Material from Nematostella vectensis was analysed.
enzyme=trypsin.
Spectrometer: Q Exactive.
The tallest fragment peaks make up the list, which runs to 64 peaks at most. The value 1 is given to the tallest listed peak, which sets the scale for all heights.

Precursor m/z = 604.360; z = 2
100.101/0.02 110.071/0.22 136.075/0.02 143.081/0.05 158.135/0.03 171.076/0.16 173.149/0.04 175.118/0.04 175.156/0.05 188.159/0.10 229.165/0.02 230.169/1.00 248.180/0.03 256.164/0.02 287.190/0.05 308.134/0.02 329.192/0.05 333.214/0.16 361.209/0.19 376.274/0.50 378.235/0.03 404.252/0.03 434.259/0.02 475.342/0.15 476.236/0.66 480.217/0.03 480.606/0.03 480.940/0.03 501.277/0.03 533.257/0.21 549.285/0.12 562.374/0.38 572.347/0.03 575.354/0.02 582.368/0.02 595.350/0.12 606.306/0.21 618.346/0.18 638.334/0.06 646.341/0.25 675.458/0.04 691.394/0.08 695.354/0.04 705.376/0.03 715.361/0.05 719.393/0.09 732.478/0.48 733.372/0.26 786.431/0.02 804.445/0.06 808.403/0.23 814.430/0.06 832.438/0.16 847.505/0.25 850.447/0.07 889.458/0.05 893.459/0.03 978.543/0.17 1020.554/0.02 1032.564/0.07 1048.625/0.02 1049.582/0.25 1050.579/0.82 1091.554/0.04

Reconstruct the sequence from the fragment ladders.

The precursor m/z of 604.360 at charge 2+ translates to a neutral mass of 1206.705 Da.

y fragments, read from the C-terminus, starting with one water and one proton (19.018):
y1 376.274: +357.256 = K(+229.16)
y2 475.342: +99.068 = V
y3 562.374: +87.032 = S
y4 675.458: +113.084 = L/I
y5 732.478: +57.020 = G
y6 847.505: +115.027 = D
Subtracting the last y ion from MH+: 360.21 = M with the terminal +229.16

For the b series, read from the N-terminus and start from a proton (1.007):
b1 361.209: +360.202 = M with the terminal +229.16
b2 476.236: +115.027 = D
b3 533.257: +57.021 = G
b4 646.341: +113.084 = L/I
b5 733.372: +87.031 = S
b6 832.438: +99.066 = V
Gap from the last b ion to MH+ - H2O: 357.26 = K(+229.16)

The matched peptide is [+229.1629]-MDGISVK[+229.1629], calculated mass 1206.705 Da. The masses do not tell L from I, so that choice is not read from the ladders.

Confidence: very strong, 99%
Interpreted peaks: 230.169 is cleaved tag, 333.214 is a1, 361.209 is b1, 376.274 is y1, 475.342 is y2, 476.236 is b2, 533.257 is b3, 562.374 is y3, 595.350 is precursor-H2O^2, 618.346 is a4, 646.341 is b4, 675.458 is y4, 705.376 is a5, 715.361 is b5-H2O, 732.478 is y5, 733.372 is b5, 804.445 is a6, 814.430 is b6-H2O, 832.438 is b6, 847.505 is y6